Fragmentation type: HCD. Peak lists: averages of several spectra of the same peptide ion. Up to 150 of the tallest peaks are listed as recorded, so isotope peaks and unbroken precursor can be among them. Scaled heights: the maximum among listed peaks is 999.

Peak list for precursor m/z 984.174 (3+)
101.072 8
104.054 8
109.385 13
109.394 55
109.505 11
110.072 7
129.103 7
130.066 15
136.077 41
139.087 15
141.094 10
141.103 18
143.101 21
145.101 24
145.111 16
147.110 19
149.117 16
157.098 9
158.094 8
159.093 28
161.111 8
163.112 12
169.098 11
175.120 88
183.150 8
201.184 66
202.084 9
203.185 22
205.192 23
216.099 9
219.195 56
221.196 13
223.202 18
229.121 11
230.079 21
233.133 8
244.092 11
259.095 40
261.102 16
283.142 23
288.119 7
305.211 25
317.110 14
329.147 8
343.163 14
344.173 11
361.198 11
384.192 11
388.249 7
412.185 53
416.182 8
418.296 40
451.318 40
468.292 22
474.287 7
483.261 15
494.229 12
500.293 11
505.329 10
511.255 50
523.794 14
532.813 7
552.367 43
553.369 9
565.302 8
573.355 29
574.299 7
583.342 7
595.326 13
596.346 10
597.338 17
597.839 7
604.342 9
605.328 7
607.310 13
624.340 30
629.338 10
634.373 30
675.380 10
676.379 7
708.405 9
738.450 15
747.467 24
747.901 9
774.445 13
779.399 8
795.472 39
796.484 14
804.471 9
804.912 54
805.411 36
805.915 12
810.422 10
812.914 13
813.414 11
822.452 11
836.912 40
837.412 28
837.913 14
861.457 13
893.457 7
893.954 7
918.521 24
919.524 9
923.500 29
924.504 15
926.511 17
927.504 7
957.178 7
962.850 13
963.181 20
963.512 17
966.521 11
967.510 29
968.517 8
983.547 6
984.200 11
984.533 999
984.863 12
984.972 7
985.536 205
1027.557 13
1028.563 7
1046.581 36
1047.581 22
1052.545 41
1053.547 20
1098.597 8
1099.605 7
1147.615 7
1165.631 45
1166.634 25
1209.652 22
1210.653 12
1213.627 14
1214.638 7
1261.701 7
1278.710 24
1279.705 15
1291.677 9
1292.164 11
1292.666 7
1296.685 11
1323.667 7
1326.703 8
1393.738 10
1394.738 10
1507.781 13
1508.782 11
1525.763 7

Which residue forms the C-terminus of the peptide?
Arginine (R)

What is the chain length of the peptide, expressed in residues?
19 residues long.

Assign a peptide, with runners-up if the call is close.
- (itraq8)-M(ox)K(itraq8)DEEWNDIIETNLSSVFR, probability 99%

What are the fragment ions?
  175.12 y(1)
  1165.63 y(10)
  1052.55 y(9)
  836.91 b(8)++
  923.50 y(8)
  837.41 b(8)++ isotope
  159.09 imm(W)
  1166.63 y(10) isotope
  305.21 whole tag
  1278.71 y(11)
  1053.55 y(9) isotope
  963.18 prec-CH4SO+++ isotope
  963.51 prec-CH4SO+++ 2nd isotope
  1279.71 y(11) isotope
  924.50 y(8) isotope
  837.91 b(8)++ 2nd isotope
  962.85 prec-CH4SO+++
  595.33 y(5)
  1507.78 y(13)
  822.45 y(7)
  1508.78 y(13) isotope
  500.29 b(3)++
  629.34 b(5)++
  1393.74 y(12)
  1394.74 y(12) isotope
  708.41 y(6)
  158.09 y(1)-NH3
  779.40 b(7)++
  104.05 imm(M)
  1147.62 y(10)-H2O
  893.95 b(9)++ isotope
  893.46 b(9)++

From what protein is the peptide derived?
3-oxoacyl-[acyl-carrier-protein] reductase FabG (fabG, P0AEK2), residues 98 to 116.